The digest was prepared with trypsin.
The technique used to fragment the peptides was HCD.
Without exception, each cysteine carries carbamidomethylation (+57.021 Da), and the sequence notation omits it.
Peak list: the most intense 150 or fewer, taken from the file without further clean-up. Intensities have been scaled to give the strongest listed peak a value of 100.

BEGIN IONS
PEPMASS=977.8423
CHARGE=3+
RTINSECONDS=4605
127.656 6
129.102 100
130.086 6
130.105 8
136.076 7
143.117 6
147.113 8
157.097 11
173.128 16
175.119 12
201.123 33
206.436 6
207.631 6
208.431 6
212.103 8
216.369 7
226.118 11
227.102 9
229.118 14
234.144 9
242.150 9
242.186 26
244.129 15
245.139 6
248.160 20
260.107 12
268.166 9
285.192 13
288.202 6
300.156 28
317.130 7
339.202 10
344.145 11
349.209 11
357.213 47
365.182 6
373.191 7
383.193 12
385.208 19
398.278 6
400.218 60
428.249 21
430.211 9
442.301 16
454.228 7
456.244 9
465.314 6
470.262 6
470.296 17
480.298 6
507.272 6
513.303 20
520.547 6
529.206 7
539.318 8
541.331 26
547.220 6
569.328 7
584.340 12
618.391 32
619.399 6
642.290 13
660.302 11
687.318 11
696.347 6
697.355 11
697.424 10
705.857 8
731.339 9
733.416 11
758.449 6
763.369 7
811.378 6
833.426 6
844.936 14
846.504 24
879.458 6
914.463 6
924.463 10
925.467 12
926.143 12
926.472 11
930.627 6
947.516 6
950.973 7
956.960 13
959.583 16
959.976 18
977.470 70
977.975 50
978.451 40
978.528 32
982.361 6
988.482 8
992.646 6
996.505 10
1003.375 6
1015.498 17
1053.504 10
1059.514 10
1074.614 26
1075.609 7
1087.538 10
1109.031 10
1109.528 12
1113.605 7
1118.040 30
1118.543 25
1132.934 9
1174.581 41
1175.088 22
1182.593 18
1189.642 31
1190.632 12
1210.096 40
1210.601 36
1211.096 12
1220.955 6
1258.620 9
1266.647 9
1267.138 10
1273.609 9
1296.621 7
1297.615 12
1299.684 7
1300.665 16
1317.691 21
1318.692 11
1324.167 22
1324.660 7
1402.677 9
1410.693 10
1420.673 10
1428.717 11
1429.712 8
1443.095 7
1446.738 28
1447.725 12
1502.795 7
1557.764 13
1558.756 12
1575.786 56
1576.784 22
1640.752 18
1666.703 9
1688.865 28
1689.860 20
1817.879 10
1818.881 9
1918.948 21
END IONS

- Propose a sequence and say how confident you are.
  #1 [Carbamyl]-LKDIALGMQTEIEEQDDILDRLTTK (99%)

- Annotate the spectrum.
  147.113 (y1); 248.160 (y2); 349.209 (y3); 618.391 (y5); 733.416 (y6); 846.504 (y7); 959.583 (y8); 480.298 (y8 2+); 1074.614 (y9); 1189.642 (y10); 1317.691 (y11); 1446.738 (y12); 1575.786 (y13); 1688.865 (y14); 844.936 (y14 2+); 1918.948 (y16); 959.976 (y16 2+); 1118.040 (y19 2+); 1174.581 (y20 2+); 1210.096 (y21 2+); 1266.647 (y22 2+); 1324.167 (y23 2+); 157.097 (b1); 285.192 (b2); 400.218 (b3); 513.303 (b4); 584.340 (b5); 697.424 (b6); 507.272 (b9 2+); 130.086 (y1-NH3); 1299.684 (y11-H2O); 1300.665 (y11-NH3); 1428.717 (y12-H2O); 1557.764 (y13-H2O); 950.973 (y16-H2O 2+); 1015.498 (y17-NH3 2+); 1109.031 (y19-H2O 2+); 268.166 (b2-NH3); 383.193 (b3-NH3); 996.505 (b9-NH3); 129.102 (a1); 201.123 (internal DI-CO); 229.118 (internal DI); 242.150 (internal ALG); 244.129 (internal KD); 260.107 (internal MQ); 300.156 (internal DIA); 317.130 (internal GMQ); 344.145 (internal DDI); 357.213 (internal KDI); 373.191 (internal ALGM); 428.249 (internal KDIA); 430.211 (internal LGMQ); 130.105 (a1 iso1); 619.399 (y5 iso1); 1075.609 (y9 iso1); 1109.528 (y19-H2O 2+ iso1); 1118.543 (y19 2+ iso1); 1175.088 (y20 2+ iso1); 1210.601 (y21 2+ iso1); 1211.096 (y21 2+ iso2); 1318.692 (y11 iso1); 1324.660 (y23 2+ iso1); 1429.712 (y12-H2O iso1); 1558.756 (y13-H2O iso1); 1576.784 (y13 iso1); 1689.860 (y14 iso1)

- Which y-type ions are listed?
  y1, y2, y3, y5, y6, y7, y8, y9, y10, y11, y12, y13, y14, y16, y19, y20, y21, y22 and y23.

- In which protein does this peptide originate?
  Synaptosomal-associated protein 29 (SNAP29, O95721), residues 216 to 240.

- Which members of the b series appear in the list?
  b1, b2, b3, b4, b5, b6 and b9.